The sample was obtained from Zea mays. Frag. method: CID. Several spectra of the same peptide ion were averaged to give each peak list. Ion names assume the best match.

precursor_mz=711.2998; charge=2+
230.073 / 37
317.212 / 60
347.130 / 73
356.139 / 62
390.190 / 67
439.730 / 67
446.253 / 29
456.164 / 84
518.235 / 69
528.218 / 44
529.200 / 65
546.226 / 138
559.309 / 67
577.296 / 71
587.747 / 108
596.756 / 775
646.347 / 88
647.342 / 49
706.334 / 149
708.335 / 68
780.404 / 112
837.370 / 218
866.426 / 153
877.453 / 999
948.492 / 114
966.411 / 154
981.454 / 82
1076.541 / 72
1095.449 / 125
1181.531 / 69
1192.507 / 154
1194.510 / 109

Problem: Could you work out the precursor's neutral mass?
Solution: By the relation M = (m/z − 1.00728) × 2, M is 1420.585 Da.

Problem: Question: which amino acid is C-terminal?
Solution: K, lysine.

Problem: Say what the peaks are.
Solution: y3 317.212 | y4 446.253 | y5 577.296 | y6 706.334 | y7 837.370 | y8 966.411 | y9 1095.449 | y10 1192.507 | y10^2+ 596.756 | b2 230.073 | b4 456.164 | y10-18^2+ 587.747 | int. PEE 356.139

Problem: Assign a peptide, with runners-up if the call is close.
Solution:
* DNPEEMEMEVAK (99%)

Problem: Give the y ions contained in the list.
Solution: y3, y4, y5, y6, y7, y8, y9 and y10.

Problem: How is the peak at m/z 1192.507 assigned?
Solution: Identity of m/z 1192.507: y10 - the last 10 residues (PEEMEMEVAK), charge 1+.